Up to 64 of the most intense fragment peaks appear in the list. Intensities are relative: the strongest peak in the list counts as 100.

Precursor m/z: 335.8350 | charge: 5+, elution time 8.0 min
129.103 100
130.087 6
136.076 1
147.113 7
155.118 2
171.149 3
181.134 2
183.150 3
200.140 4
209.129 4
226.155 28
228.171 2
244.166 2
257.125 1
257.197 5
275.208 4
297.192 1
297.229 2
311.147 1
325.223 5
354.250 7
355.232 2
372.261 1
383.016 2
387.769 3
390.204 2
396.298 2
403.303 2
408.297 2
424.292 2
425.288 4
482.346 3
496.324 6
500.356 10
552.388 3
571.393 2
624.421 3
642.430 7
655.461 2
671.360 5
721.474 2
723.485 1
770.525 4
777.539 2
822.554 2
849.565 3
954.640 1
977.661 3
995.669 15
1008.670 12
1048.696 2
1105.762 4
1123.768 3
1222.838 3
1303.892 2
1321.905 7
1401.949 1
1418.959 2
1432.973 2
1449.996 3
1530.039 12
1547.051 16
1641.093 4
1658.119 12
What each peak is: 129.103 (y1-H2O); 226.155 (b2); 1547.051 (y14); 995.669 (y9); 1530.039 (y14-NH3); 500.356 (y4); 354.250 (b3); 1321.905 (y12); 642.430 (y6); 147.113 (y1); 130.087 (y1-NH3); 496.324 (internal PKKAA); 325.223 (internal PKV); 257.197 (y2-H2O); 425.288 (internal PKKA); 275.208 (y2); 770.525 (y7); 209.129 (b2-NH3); 482.346 (y4-H2O); 1449.996 (y13); 552.388 (b5); 1123.768 (y10); 1222.838 (y11); 571.393 (y5); 1432.973 (y13-NH3); 777.539 (b7); 424.292 (internal PKVV); 403.303 (y3); 297.192 (internal APK)
Likeliest peptide: KPKVVKPKKAAPKKK
Est. probability: 99%
Modified residues: none; Calculated monoisotopic mass: 1674.1396 Da; Precursor mass error: -0.6 ppm; Intensity explained: 73%; Backbone bonds with an ion: 14 of 14; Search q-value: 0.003; Protein match: Histone H1.2 (H1-2, P16403); Protein positions: 199-213; Neutral mass: 1674.139 Da; Stretches of unproven order: none

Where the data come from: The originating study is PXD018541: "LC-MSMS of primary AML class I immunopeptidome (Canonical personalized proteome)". The biological source of the sample is Homo sapiens. Conditions of this sample: material: leukemic blasts; clinical group: acute myeloid leukemia; extract: MHC class I peptides. Digestion enzyme: none used. What were the spectra measured on? Q Exactive HF.